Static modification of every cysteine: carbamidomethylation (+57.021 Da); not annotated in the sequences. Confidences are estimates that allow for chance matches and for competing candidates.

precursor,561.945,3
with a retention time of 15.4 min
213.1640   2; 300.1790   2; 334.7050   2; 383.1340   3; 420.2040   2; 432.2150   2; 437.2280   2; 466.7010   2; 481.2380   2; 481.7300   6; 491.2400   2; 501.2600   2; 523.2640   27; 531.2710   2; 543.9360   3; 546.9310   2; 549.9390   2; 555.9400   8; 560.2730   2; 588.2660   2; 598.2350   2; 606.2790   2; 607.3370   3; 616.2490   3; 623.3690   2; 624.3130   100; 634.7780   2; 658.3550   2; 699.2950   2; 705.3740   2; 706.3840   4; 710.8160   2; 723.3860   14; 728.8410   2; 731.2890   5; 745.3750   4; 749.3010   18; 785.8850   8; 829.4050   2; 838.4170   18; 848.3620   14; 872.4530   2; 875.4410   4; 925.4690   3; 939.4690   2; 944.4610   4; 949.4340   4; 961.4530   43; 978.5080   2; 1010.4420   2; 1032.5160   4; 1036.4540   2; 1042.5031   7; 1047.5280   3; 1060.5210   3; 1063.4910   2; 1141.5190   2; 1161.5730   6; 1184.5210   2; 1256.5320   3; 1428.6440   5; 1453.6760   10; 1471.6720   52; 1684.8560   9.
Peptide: LVSKDDSTDVTSNFR
P(correct): 99%
PTMs: none
Monoisotopic mass: 1682.8111 Da
Intensity explained: 68%
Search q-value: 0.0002
Assignments: {"b2": 213.1640, "b9 2+": 481.2380, "y4": 523.2640, "precursor-H2O 3+": 555.9400, "y5": 624.3130, "b6": 658.3550, "y6-H2O": 705.3740, "y6": 723.3860, "b7": 745.3750, "y14 2+": 785.8850, "b8-NH3": 829.4050, "y7": 838.4170, "y8": 939.4690, "b9": 961.4530, "b10-H2O": 1042.5031, "b10": 1060.5210, "y10": 1141.5190, "b11": 1161.5730, "y11": 1256.5320, "y13-H2O": 1453.6760, "y13": 1471.6720}

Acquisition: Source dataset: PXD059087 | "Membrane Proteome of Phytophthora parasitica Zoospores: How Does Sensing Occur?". The sample comes from Phytophthora nicotianae. Recorded for this sample: material: zoospore flagella membrane fraction; time: zoospore stage; medium: V8 liquid medium, then 2% water agar for 7 days, zoospores released in water; extract: membrane-enriched (Mem-PER), SDS-PAGE gel band in-gel tryptic digest. Digested with trypsin. The peptides were measured on timsTOF Pro.